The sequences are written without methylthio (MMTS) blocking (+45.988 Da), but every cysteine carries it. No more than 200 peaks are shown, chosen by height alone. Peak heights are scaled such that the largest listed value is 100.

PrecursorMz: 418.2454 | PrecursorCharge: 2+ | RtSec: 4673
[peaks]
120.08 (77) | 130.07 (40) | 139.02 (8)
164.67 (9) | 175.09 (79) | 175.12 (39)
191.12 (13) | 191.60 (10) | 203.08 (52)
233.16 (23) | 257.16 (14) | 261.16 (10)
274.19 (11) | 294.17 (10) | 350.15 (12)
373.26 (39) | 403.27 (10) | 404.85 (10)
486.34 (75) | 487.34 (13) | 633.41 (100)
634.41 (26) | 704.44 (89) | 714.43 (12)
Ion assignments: 175.12 = y(1)+ | 274.19 = y(2)+ | 373.26 = y(3)+ | 486.34 = y(4)+ | 633.41 = y(5)+ | 704.44 = y(6)+ | 203.08 = b(2)+ | 350.15 = b(3)+ | 257.16 = y(2)-NH3+ | 175.09 = a(2)+ | 233.16 = internal FL-CO | 261.16 = internal FL | 120.08 = immonium F | 487.34 = y(4)+ 13C | 634.41 = y(5)+ 13C
Leading candidate: MAFLVVR
Assignment confidence: confident, 99%
Modified residues: none; Molecular formula: C39H66N10O8S; Calculated monoisotopic mass: 834.4786 Da; Intensity explained: 85%; Backbone bonds with an ion: 6 of 6; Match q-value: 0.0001

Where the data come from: Biological source: Marchantia polymorpha. Proteins were digested with trypsin. Fragmentation by HCD; spectra measured on Orbitrap Exploris 480.